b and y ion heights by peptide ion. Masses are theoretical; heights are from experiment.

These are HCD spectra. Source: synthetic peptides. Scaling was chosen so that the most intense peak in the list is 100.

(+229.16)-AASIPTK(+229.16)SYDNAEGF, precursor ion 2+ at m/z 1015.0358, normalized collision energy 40
166.086 | 3 y1+
223.108 | 3 y2+
301.207 | 41 b1+
372.244 | 43 b2+
459.276 | 100 b3+
564.363 | 6 b7++
572.361 | 34 b4+
607.879 | 5 b8++
689.411 | 2 b9++
746.924 | 16 b10++
770.461 | 2 b6+
803.946 | 8 b11++
839.464 | 2 b12++
903.986 | 2 b13++
1259.611 | 1 y9+
1457.711 | 4 y11+

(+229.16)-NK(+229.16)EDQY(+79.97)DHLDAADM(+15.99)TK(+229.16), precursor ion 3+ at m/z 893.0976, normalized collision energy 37
344.213 | 9 b1+
351.239 | 3 b2++
376.276 | 42 y1+
415.760 | 9 b3++
473.274 | 68 b4++
477.323 | 22 y2+
537.303 | 12 b5++
623.819 | 4 y9++
624.359 | 16 y3+
658.818 | 9 b6++
701.471 | 4 b2+
716.331 | 100 b7++
739.386 | 9 y4+
784.861 | 65 b8++
810.423 | 11 y5+
830.514 | 8 b3+
841.403 | 20 b9++
881.460 | 15 y6+
898.916 | 61 b10++
934.435 | 18 b11++
945.541 | 30 b4+
969.954 | 10 b12++
996.487 | 17 y7+
1027.467 | 15 b13++
1073.599 | 4 b5+
1109.571 | 7 y8+
1246.630 | 5 y9+
1316.629 | 2 b6+
1431.656 | 11 b7+

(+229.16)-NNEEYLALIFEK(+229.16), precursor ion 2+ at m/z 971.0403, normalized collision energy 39
344.213 | 44 b1+
376.276 | 88 y1+
458.256 | 25 b2+
505.318 | 44 y2+
587.299 | 46 b3+
652.387 | 89 y3+
716.341 | 96 b4+
765.471 | 52 y4+
878.555 | 37 y5+
879.405 | 96 b5+
949.592 | 45 y6+
992.489 | 70 b6+
1063.526 | 100 b7+
1176.610 | 71 b8+
1225.739 | 13 y8+
1289.694 | 28 b9+
1354.782 | 8 y9+
1436.762 | 7 b10+
1565.805 | 3 b11+

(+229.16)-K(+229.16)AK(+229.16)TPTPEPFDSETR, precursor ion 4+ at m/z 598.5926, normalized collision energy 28
175.119 | 4 y1+
276.167 | 29 y2+
294.218 | 1 b1++
339.246 | 2 b3+++
372.928 | 7 b4+++
426.198 | 31 y7++
438.962 | 41 b6+++
471.313 | 1 b7+++
492.241 | 16 y4+
508.365 | 1 b3++
514.327 | 100 b8+++
539.246 | 8 y9++
546.678 | 15 b9+++
558.889 | 5 b4++
595.701 | 11 b10+++
607.268 | 11 y5+
634.043 | 30 b11+++
657.939 | 24 b6++
663.054 | 4 b12+++
706.068 | 22 b13+++
754.337 | 8 y6+
770.987 | 27 b8++
851.389 | 28 y7+
1077.485 | 7 y9+

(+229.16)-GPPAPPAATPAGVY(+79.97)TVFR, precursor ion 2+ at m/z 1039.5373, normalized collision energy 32
175.119 | 13 y1+
287.192 | 31 b1+
322.187 | 5 y2+
384.244 | 17 b2+
481.297 | 2 b3+
522.303 | 2 y4+
552.334 | 100 b4+
649.387 | 6 b5+
763.874 | 22 y14++
765.333 | 3 y5+
817.477 | 8 b7+
888.514 | 14 b8+
896.445 | 58 y17++
921.423 | 9 y7+
989.562 | 21 b9+
992.460 | 3 y8+
1089.513 | 31 y9+
1157.652 | 5 b11+
1190.561 | 8 y10+
1261.598 | 6 y11+
1313.741 | 2 b13+
1332.635 | 10 y12+
1429.688 | 10 y13+
1526.740 | 34 y14+
1597.777 | 3 y15+
1694.830 | 5 y16+
1791.883 | 4 y17+
1903.956 | 3 b17+

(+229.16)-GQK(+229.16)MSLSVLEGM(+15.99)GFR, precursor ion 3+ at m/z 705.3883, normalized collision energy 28
175.119 | 44 y1+
287.192 | 8 b1+
379.209 | 16 y3+
386.758 | 37 b3++
415.250 | 10 b2+
452.278 | 41 b4++
495.794 | 63 b5++
552.336 | 86 b6++
583.266 | 59 y5+
595.852 | 96 b7++
645.386 | 99 b8++
701.928 | 89 b9++
712.308 | 15 y6+
766.450 | 100 b10++
794.960 | 30 b11++
825.392 | 25 y7+
924.461 | 16 y8+
970.523 | 20 b14++
1011.493 | 16 y9+

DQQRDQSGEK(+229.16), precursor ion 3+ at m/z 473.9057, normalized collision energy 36
244.093 | 26 b2+
322.143 | 8 b5++
376.276 | 100 y1+
505.318 | 42 y2+
524.783 | 27 y7++
528.253 | 19 b4+
562.340 | 72 y3+
588.812 | 86 y8++
643.279 | 16 b5+
649.372 | 37 y4+
652.841 | 4 y9++
771.338 | 12 b6+
777.430 | 4 y5+
892.457 | 4 y6+
915.391 | 3 b8+

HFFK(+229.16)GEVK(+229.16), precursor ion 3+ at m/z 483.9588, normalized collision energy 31
285.135 | 34 b2+
376.276 | 12 y1+
395.234 | 7 b4++
423.745 | 2 b5++
432.203 | 2 b3+
475.344 | 9 y2+
488.266 | 6 b6++
509.837 | 20 y5++
537.800 | 2 b7++
583.371 | 100 y6++
604.387 | 2 y3+
656.905 | 72 y7++
661.408 | 12 y4+

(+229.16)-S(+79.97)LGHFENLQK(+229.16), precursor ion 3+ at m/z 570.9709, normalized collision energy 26
252.671 | 2 y2++
309.213 | 3 y3++
352.670 | 72 b4++
366.234 | 3 y4++
376.276 | 56 y1+
397.169 | 7 b1+
426.204 | 29 b5++
430.756 | 2 y5++
490.726 | 63 b6++
504.334 | 91 y2+
510.253 | 1 b2+
547.747 | 100 b7++
567.274 | 9 b3+
572.819 | 4 y7++
601.330 | 2 y8++
604.289 | 35 b8++
617.418 | 31 y3+
657.872 | 1 y9++
668.318 | 8 b9++
704.333 | 20 b4+
731.461 | 35 y4+
851.401 | 2 b5+
860.504 | 17 y5+
980.444 | 1 b6+
1007.572 | 5 y6+